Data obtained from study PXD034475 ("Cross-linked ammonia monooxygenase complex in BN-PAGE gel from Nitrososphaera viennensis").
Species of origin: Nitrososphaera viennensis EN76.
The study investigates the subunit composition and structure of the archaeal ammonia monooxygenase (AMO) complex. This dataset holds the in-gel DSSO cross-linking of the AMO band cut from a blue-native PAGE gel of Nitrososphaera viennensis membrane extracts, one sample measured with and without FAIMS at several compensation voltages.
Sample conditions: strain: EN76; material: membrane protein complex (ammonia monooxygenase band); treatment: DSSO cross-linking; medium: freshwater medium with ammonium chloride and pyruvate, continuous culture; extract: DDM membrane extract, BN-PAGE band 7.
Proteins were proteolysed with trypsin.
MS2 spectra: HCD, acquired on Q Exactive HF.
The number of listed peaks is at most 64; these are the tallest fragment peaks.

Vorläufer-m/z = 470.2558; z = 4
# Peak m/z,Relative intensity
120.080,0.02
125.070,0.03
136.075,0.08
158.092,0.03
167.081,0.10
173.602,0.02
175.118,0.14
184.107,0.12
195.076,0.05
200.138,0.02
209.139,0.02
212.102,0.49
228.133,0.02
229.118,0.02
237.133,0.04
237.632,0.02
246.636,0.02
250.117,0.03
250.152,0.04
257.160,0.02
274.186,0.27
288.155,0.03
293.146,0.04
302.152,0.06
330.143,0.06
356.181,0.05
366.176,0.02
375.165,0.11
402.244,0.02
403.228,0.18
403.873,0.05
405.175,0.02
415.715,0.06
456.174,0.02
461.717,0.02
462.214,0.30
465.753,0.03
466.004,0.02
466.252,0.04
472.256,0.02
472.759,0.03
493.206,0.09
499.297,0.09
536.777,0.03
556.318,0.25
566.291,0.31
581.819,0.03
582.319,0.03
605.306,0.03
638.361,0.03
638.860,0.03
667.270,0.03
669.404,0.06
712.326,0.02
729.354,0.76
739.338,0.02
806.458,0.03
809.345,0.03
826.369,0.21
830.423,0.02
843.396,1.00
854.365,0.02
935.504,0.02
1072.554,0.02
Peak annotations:
158.092,y1-NH3
175.118,y1
209.139,a2
212.102,int(GPG)
228.133,int(GLG)
229.118,b4-H2O++
237.133,b2
250.152,y5++
293.146,b5-H2O++
302.152,b5++
356.181,b3-H2O
402.244,y4
403.873,b10+++
415.715,b7++
465.753,prec-H2O++++
466.004,prec-NH3++++
466.252,prec-NH3++++ 13C
472.256,b8++
472.759,b8++ 13C
499.297,y5
536.777,b9++
556.318,y6
581.819,y11++
582.319,y11++ 13C
605.306,b10++
638.361,y12++
638.860,y12++ 13C
669.404,y7
806.458,y8
830.423,b7
935.504,y9
1072.554,b9
Candidates:
* HVHTQLNIEHIGPGLGR (confidence 99%)
PTMs: none
Theoretical neutral mass: 1877.0020 Da
Error: -4.2 ppm
Cleavages seen: 11 of 16
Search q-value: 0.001
Protein: Ammonia monooxygenase subunit B (amoB, A0A060HVN7)
Protein positions: 126-142
Organism: Nitrososphaera viennensis
Measured neutral mass: 1876.994 Da
Peptide ends: one end was not made by the enzyme
Residues whose order the peaks leave open: H1-V2, H3-Q5, G14-G16